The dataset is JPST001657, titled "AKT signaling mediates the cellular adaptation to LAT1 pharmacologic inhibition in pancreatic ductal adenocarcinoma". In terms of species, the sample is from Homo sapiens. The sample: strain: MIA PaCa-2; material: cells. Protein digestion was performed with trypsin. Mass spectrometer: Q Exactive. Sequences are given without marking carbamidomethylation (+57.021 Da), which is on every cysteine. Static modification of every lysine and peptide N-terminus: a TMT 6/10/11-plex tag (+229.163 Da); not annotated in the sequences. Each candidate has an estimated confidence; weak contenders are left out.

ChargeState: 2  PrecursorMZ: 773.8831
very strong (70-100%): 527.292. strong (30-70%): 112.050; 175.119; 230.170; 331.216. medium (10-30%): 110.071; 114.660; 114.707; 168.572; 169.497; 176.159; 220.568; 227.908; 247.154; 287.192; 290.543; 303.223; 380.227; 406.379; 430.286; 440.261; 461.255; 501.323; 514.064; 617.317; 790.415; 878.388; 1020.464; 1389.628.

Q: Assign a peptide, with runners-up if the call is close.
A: TVASSDDDSPPAR, 99%

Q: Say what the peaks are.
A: {"175.119": "y1", "440.261": "y4", "527.292": "y5", "331.216": "b1", "430.286": "b2", "501.323": "b3", "790.415": "b6", "1020.464": "b8", "303.223": "a1", "230.170": "intact tag"}

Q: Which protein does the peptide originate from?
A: B-cell CLL/lymphoma 9 protein (BCL9, O00512), residues 1031 to 1043.

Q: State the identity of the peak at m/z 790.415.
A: At m/z 790.415 the ion is b6, which denotes the first 6 residues (TVASSD), charge 1+.

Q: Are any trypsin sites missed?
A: No missed sites.

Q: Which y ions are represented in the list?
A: y1, y4 and y5.